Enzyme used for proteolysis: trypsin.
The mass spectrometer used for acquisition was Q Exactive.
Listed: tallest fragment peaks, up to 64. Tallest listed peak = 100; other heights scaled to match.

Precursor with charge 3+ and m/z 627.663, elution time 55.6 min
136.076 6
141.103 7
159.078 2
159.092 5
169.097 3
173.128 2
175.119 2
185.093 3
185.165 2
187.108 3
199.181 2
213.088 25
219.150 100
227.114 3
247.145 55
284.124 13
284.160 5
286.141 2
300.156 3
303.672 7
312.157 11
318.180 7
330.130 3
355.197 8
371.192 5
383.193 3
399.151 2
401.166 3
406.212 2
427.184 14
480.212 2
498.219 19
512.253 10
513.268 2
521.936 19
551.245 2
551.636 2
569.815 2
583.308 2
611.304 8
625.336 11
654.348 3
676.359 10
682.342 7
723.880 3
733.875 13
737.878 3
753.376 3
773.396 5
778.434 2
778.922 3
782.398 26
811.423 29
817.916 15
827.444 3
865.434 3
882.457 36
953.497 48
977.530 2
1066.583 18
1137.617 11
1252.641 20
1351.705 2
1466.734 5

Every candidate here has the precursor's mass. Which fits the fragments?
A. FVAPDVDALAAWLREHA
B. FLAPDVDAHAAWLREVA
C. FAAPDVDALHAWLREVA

A, peptide FVAPDVDALAAWLREHA. Matched b and y ions stand at 18 for A, 1 for B and 1 for C.

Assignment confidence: confident, 99%
Peak identities: 141.103: int. AP-CO | 159.092: imm W | 169.097: int. AP | 185.093: int. PD-CO | 213.088: int. PD | 219.150: a2+ | 227.114: y2+ | 247.145: b2+ | 284.124: int. APD | 286.141: int. VDA | 300.156: int. DAL | 312.157: int. PDV | 318.180: b3+ | 330.130: int. DVD | 371.192: int. DALA | 383.193: int. VAPD | 401.166: int. DVDA | 406.212: y6++ | 427.184: int. PDVD | 498.219: int. PDVDA | 512.253: y4+ | 521.936: y14+++ | 611.304: int. PDVDAL | 625.336: y5+ | 676.359: y12++ | 733.875: y13++ | 773.396: y14-H2O++ | 782.398: y14++ | 811.423: y6+ | 817.916: y15++ | 865.434: y7-NH3+ | 882.457: y7+ | 953.497: y8+ | 1066.583: y9+ | 1137.617: y10+ | 1252.641: y11+ | 1351.705: y12+ | 1466.734: y13+